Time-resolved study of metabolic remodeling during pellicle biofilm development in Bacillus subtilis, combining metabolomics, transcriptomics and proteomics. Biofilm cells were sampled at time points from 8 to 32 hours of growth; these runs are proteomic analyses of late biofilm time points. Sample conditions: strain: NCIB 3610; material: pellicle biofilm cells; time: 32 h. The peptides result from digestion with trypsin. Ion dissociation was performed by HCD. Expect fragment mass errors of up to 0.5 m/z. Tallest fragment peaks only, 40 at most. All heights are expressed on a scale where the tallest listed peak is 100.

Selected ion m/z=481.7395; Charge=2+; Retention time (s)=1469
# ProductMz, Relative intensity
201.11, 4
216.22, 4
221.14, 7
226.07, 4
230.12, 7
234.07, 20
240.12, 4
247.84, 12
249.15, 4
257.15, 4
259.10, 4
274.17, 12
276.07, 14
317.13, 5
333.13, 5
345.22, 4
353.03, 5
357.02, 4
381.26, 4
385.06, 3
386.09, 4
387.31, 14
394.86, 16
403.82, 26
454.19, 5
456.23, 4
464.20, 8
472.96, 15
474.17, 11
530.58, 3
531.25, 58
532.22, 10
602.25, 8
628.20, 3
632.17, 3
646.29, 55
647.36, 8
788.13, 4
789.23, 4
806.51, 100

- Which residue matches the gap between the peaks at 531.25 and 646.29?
  Taking the difference yields 115.04, in agreement with aspartate (D), residue mass 115.03.

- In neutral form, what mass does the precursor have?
  961.464 Da. Working: subtract the proton mass 1.00728 from the m/z, then multiply by 2.

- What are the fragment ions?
  y2: 274.17
b3: 317.13
y3: 387.31
y7-H2O++: 394.86
y7++: 403.82
y4-H2O: 456.23
p-H2O++: 472.96
y5: 531.25
y5 isotope: 532.22
y6-H2O: 628.20
y6: 646.29
y6 isotope: 647.36
y7: 806.51

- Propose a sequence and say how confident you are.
  GVC(+57.02)DGSLVR (very high)

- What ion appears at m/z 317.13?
  At m/z 317.13: b3, corresponding to the first 3 residues (GVC), charge 1+.